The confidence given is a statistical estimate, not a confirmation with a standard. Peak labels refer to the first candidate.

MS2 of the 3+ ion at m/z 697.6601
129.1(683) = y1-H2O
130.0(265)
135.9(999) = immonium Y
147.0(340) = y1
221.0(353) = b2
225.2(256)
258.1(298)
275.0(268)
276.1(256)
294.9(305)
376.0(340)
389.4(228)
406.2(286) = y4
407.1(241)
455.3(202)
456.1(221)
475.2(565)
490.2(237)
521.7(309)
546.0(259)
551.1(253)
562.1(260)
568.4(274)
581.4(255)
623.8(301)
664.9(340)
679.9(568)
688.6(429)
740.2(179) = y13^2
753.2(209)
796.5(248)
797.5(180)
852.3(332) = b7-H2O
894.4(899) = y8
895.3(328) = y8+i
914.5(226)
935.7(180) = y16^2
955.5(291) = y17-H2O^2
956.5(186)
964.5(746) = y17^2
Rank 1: YGDYNKEAQKPDYLSGDK
Certainty: highly likely
Modified residues: none; Precursor error: -0.4 ppm; Matched intensity: 41%; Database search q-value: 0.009; Organism: Xenopus laevis; Observed mass: 2089.958 Da; Residues the ladder does not order: D3-N5, K6-K10, P11-L14, S15-D17

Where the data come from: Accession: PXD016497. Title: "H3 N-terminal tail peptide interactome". Sample from Xenopus laevis. Recorded for this sample: material: egg extract; extract: biotinylated H3.3 N-terminal tail peptide pull-down, streptavidin beads. The enzyme used for digestion was trypsin. For these measurements the instrument was Orbitrap Fusion and fragmentation was done by HCD. The fragment scans are low resolution (about ±0.5 m/z).